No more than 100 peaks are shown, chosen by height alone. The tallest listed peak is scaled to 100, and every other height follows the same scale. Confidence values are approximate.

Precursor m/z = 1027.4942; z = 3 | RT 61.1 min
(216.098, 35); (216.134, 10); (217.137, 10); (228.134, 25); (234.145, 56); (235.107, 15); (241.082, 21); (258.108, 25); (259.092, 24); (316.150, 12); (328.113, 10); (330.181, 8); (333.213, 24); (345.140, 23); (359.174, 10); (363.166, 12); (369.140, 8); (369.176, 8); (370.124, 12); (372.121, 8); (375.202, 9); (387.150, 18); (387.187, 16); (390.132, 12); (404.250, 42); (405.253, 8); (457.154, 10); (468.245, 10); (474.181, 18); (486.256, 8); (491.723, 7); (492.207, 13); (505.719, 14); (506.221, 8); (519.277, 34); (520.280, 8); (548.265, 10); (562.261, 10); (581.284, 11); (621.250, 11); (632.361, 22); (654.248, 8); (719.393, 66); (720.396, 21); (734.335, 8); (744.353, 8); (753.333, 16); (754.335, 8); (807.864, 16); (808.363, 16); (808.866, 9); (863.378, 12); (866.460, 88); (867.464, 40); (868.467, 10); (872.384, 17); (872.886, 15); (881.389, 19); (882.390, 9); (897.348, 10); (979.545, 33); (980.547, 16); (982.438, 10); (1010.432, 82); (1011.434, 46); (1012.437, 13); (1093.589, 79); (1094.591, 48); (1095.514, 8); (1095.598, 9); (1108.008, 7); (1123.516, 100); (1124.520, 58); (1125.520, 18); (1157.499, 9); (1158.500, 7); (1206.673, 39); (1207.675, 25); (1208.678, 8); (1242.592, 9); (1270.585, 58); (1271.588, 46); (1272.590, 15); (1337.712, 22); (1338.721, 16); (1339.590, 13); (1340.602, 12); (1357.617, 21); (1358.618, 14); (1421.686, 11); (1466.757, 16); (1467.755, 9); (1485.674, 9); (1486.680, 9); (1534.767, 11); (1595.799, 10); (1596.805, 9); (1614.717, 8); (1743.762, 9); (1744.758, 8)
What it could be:
1) LGWSHGDQEIFSQEEMINLFSLDAVSK: 99%
Modifications: none
Precursor error: +0.3 ppm
Intensity explained: 90%
Bonds covered: 20 of 26
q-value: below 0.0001
Protein match: Glutamate--tRNA ligase (gltX, B6EJQ3)
Position in protein: 270-296
Organism: Aliivibrio salmonicida
Order taken from the database: L1-H5, G6-D7, S26-K27
Peaks accounted for: 234.15 y2; 333.21 y3; 404.25 y4; 519.28 y5; 632.36 y6; 719.39 y7; 866.46 y8; 979.55 y9; 1093.59 y10; 1206.67 y11; 1337.71 y12; 1466.76 y13; 1595.80 y14; 581.28 b5; 753.33 b7; 881.39 b8; 1010.43 b9; 505.72 b9++; 1123.52 b10; 562.26 b10++; 1270.59 b11; 1357.62 b12; 1485.67 b13; 1614.72 b14; 807.86 b14++; 1743.76 b15; 872.38 b15++; 1108.01 b19++; 216.13 y2-H2O; 863.38 b8-H2O; 734.34 b13-H2O++; 982.44 a9; 1095.51 a10; 1242.59 a11; 216.10 internal SQ; 228.13 internal IN; 235.11 internal FS; 241.08 internal EE-H2O; 258.11 internal QE; 259.09 internal EE; 316.15 internal SLD; 345.14 internal SQE; 359.17 internal MIN; 363.17 internal FSQ; 369.14 internal QEE-H2O; 372.12 internal EEM-H2O; 375.20 internal NLF; 387.15 internal QEE; 387.19 internal SLDA; 390.13 internal EEM; 474.18 internal SQEE; 492.21 internal FSQE; 405.25 y4 M+1; 506.22 b9++ M+1; 520.28 y5 M+1; 720.40 y7 M+1; 754.34 b7 M+1; 808.36 b14++ M+1; 808.87 b14++ M+2; 867.46 y8 M+1; 868.47 y8 M+2; 872.89 b15++ M+1; 882.39 b8 M+1; 980.55 y9 M+1; 1011.43 b9 M+1; 1012.44 b9 M+2; 1094.59 y10 M+1; 1095.60 y10 M+2; 1124.52 b10 M+1; 1125.52 b10 M+2; 1207.68 y11 M+1; 1208.68 y11 M+2; 1271.59 b11 M+1; 1272.59 b11 M+2; 1338.72 y12 M+1; 1358.62 b12 M+1; 1467.76 y13 M+1; 1486.68 b13 M+1; 1596.81 y14 M+1; 1744.76 b15 M+1

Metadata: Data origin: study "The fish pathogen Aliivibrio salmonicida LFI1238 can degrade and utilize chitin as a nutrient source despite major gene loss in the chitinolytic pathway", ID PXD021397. The specimen is from Aliivibrio salmonicida LFI1238. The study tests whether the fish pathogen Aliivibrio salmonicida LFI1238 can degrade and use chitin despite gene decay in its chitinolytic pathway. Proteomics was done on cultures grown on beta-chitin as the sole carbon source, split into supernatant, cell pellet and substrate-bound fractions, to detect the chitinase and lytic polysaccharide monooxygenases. The sample: strain: LFI1238; medium: minimal medium with 1% beta-chitin as sole carbon source; time: mid-exponential phase. Enzyme: trypsin. Spectra were acquired by HCD fragmentation; the instrument was Q Exactive.